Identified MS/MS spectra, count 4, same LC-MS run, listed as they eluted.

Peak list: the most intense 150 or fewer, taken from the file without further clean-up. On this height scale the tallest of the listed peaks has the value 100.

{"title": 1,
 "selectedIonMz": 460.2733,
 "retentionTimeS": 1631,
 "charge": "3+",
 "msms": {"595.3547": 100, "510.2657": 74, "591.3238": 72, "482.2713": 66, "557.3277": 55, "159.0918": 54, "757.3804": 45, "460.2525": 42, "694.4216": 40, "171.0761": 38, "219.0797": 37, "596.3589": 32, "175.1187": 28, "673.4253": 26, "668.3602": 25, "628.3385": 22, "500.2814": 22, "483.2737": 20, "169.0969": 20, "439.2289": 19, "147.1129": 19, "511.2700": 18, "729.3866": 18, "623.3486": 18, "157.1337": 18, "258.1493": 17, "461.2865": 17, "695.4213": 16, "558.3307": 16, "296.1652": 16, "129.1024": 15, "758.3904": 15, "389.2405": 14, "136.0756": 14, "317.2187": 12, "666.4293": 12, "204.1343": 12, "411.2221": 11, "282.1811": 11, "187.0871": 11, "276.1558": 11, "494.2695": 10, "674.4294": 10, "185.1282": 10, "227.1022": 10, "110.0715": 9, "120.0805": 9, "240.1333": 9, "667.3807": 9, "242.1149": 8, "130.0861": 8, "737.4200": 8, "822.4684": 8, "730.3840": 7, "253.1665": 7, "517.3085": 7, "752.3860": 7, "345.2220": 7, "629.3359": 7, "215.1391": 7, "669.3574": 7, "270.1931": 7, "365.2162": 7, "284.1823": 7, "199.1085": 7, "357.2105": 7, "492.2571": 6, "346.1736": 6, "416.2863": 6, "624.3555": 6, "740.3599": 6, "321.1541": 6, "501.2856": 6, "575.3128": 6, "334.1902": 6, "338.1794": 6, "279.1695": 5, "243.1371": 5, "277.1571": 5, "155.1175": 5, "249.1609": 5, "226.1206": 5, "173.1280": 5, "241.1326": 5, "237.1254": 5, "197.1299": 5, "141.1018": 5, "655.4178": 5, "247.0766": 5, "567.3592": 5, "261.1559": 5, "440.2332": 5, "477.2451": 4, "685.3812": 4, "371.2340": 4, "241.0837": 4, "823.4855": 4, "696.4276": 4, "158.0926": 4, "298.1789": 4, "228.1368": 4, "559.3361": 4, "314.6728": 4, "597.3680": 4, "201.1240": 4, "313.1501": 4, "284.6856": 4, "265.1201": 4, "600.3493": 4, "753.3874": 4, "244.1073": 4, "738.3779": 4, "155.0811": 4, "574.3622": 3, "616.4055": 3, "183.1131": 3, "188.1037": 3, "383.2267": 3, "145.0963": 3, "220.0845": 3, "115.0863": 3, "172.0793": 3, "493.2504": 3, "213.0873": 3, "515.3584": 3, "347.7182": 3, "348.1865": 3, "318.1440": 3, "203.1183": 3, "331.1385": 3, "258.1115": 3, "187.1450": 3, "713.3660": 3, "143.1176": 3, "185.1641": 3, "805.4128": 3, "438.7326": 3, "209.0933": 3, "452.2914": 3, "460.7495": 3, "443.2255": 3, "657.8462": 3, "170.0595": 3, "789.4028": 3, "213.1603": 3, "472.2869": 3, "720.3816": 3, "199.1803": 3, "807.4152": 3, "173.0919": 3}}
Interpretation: LRPDLVQPALEK, high, 99%
Modified residues: none | Formula: C62H107N17O18 | Error: +0.1 ppm | Cleavages seen: 8 of 11 | Peptide ends: one end was not made by the enzyme | Residues the ladder does not order: L1-R2, P3-D4, P8-A9
Identified fragments:
y1-H2O	129.1024
y1-NH3	130.0861
y1	147.1129
b3-H2O^2	175.1187
b2-NH3	253.1665
y2-H2O	258.1493
b2	270.1931
y2	276.1558
y5^2	279.1695
internal PAL	282.1811
b5^2	298.1789
y6-H2O^2	334.1902
b6^2	347.7182
y3-H2O	371.2340
y3	389.2405
internal PALE	411.2221
b4	482.2713
b4 M+1	483.2737
y5	557.3277
y5 M+1	558.3307
y5 M+2	559.3361
a5	567.3592
b5	595.3547
b5 M+1	596.3589
b5 M+2	597.3680
a6	666.4293
y6-H2O	667.3807
y6-NH3	668.3602
y6-NH3 M+1	669.3574
y6	685.3812
b6	694.4216
b6 M+1	695.4213
b6 M+2	696.4276
b7	822.4684

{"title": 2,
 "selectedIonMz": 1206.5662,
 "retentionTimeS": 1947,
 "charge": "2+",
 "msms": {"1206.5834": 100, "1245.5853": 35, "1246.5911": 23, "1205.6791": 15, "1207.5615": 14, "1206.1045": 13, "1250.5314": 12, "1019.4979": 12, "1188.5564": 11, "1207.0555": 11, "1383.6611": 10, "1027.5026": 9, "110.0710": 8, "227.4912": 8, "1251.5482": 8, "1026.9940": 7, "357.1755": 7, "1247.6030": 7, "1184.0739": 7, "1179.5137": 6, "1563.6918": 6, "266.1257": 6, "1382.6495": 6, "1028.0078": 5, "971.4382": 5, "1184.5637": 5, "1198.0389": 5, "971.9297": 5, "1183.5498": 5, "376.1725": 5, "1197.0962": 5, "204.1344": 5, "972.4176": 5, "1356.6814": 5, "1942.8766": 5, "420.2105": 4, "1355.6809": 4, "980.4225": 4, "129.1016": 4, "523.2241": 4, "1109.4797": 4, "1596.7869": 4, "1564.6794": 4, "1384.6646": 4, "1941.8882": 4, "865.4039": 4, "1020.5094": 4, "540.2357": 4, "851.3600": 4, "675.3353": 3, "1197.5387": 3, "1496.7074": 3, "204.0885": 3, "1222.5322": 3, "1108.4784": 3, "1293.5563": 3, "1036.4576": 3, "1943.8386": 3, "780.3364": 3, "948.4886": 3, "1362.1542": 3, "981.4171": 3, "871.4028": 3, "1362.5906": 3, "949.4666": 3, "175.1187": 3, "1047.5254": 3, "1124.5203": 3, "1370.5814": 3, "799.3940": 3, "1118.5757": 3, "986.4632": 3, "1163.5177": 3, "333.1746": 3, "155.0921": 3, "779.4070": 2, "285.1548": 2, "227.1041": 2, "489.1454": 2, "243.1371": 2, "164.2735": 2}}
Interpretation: LENLPDTEDHEAVDINSVSEGK selected as M+1, fairly high, 90%
Modified residues: none | Formula: C100H159N27O42 | Cleavages seen: 9 of 21 | Organism: Bos taurus | Residues the ladder does not order: L1-E2, P5-D6, T7-E11, V13-V18, G21-K22
Identified fragments:
immonium H	110.0710
y1-H2O	129.1016
y2	204.1344
b2	243.1371
y3	333.1746
b3	357.1755
y4	420.2105
y16^2	865.4039
y18^2	971.4382
y10	1047.5254
y11	1118.5757
b21-NH3^2	1124.5203
precursor-NH3^2	1197.5387
precursor-NH3^2 M+1	1198.0389
b11	1293.5563
y18	1941.8882
y18 M+1	1942.8766

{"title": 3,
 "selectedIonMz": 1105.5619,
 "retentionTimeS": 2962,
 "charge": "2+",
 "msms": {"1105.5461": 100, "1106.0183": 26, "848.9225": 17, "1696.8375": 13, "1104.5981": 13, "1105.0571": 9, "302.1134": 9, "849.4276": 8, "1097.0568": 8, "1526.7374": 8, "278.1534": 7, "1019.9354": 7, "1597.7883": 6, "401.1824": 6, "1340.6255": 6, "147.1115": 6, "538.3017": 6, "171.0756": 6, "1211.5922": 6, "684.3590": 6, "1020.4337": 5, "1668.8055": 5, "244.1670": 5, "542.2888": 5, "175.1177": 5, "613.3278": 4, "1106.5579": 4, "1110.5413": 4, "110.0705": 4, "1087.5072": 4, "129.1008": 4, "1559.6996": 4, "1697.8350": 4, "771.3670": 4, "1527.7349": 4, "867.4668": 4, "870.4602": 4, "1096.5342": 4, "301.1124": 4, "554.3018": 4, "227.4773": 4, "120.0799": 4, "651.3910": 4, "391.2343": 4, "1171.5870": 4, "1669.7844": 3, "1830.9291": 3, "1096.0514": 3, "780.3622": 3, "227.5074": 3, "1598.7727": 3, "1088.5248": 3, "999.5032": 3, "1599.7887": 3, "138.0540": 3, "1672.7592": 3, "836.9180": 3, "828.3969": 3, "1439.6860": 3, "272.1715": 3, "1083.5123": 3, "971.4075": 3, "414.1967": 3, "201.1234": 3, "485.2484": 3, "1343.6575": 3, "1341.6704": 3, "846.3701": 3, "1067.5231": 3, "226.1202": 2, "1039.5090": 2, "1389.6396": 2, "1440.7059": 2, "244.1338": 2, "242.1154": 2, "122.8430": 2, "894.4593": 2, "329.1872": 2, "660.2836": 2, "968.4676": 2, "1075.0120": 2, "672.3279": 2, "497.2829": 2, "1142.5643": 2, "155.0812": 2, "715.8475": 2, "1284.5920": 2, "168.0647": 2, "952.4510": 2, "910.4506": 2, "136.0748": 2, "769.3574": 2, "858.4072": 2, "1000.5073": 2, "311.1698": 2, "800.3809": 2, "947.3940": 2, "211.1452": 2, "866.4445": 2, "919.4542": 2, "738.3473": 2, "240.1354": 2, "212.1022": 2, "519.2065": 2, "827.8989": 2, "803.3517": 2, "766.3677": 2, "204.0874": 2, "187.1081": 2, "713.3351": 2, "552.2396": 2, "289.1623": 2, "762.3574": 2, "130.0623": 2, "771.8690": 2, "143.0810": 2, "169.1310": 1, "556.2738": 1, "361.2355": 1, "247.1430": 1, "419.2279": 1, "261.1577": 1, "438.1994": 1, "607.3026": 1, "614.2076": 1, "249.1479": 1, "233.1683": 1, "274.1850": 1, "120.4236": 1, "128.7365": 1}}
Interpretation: KN(+0.98)GQLAASVETAGDSELFLMK, fairly high, 95%
Modified residues: deamidation on N2 | Formula: C95H156N24O34S | Error: +7.1 ppm | Cleavages seen: 16 of 20 | Organism: Bos taurus | Residues the ladder does not order: K1-N2, G3-L5, G13-D14
Identified fragments:
immonium F	120.0799
y1-H2O	129.1008
internal AA	143.0810
y1	147.1115
internal SV	187.1081
b2-H2O	226.1202
b2	244.1338
internal LF	261.1577
y2	278.1534
internal N(+0.98)GQ	301.1124
y3	391.2343
internal N(+0.98)GQL	414.1967
y4	538.3017
b5	542.2888
b6	613.3278
y5	651.3910
b14^2	672.3279
b7	684.3590
b15^2	715.8475
b16-H2O^2	771.3670
b16-H2O^2 M+1	771.8690
b16^2	780.3622
b17-H2O^2	827.8989
b17-NH3^2	828.3969
b17^2	836.9180
y7	867.4668
b9	870.4602
b18^2	910.4506
b10	999.5032
b10 M+1	1000.5073
y9	1039.5090
b11-NH3	1083.5123
precursor-H2O^2	1096.5342
precursor-NH3^2	1097.0568
precursor^2	1105.5461
y10	1110.5413
b12	1171.5870
y11	1211.5922
y12	1340.6255
b14	1343.6575
y13	1439.6860
y14	1526.7374
y14 M+1	1527.7349
b16	1559.6996
y15	1597.7883
y16	1668.8055

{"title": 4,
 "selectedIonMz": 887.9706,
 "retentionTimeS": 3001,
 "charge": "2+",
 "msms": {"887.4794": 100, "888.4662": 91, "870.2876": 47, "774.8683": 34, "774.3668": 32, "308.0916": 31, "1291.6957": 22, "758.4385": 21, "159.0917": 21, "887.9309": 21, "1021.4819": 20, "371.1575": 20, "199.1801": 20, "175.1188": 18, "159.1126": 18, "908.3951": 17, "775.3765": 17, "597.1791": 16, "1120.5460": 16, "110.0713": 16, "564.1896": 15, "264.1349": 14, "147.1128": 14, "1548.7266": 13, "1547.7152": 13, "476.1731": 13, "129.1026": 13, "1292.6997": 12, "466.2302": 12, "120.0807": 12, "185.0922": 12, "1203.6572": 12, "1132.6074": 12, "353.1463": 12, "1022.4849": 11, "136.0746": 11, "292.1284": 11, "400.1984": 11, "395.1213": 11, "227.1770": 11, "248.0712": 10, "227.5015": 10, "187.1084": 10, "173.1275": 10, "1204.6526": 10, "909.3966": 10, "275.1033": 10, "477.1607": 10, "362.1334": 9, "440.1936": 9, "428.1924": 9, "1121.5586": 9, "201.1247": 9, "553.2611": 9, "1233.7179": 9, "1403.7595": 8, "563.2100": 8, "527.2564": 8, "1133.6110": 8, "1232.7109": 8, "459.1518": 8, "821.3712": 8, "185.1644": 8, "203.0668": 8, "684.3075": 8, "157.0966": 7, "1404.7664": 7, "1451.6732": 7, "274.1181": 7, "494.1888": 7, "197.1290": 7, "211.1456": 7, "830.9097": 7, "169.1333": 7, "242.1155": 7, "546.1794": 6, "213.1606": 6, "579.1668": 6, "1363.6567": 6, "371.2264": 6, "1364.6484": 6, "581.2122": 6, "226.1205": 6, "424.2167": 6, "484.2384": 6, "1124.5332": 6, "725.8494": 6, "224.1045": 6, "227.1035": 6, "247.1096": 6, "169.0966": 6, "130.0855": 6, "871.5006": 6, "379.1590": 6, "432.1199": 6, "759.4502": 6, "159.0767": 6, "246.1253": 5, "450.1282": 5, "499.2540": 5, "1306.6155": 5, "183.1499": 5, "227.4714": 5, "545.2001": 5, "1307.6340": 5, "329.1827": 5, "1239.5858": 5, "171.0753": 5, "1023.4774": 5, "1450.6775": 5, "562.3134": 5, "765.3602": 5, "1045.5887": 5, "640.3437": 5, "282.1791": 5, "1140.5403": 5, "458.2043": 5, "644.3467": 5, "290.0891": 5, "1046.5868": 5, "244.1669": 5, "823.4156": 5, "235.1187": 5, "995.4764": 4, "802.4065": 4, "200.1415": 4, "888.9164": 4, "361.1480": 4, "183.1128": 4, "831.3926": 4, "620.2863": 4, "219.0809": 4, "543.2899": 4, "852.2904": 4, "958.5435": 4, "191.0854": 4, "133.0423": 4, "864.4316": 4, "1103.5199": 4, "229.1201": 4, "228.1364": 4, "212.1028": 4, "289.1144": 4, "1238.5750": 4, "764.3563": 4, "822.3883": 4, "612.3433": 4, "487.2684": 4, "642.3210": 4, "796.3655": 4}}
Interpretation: SPWSLASSSLPVSSQLK selected as M+1, fairly high, 90%
Modified residues: none | Formula: C79H128N20O26 | Cleavages seen: 10 of 16 | Organism: Bos taurus | Residues the ladder does not order: S1-P2, S9-L10, P11-V12, S13-L16
Identified fragments:
y1-H2O	129.1026
y1-NH3	130.0855
y1	147.1128
a2	157.0966
immonium W	159.0917
b2	185.0922
y3-NH3	371.2264
b4-H2O	440.1936
b4	458.2043
y5	562.3134
b6	642.3210
y7	758.4385
y9	958.5435
y10	1045.5887
y10 M+1	1046.5868
y11	1132.6074
y11 M+1	1133.6110
y12	1203.6572
y12 M+1	1204.6526
y14	1403.7595
y14 M+1	1404.7664

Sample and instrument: The sample was obtained from Bos taurus. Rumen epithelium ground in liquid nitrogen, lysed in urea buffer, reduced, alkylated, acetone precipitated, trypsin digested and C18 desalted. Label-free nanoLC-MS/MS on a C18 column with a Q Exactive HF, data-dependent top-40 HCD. Conditions of this sample: strain: Holstein; material: rumen epithelium. Protease used: trypsin. Spectra from Q Exactive HF, fragmentation method HCD.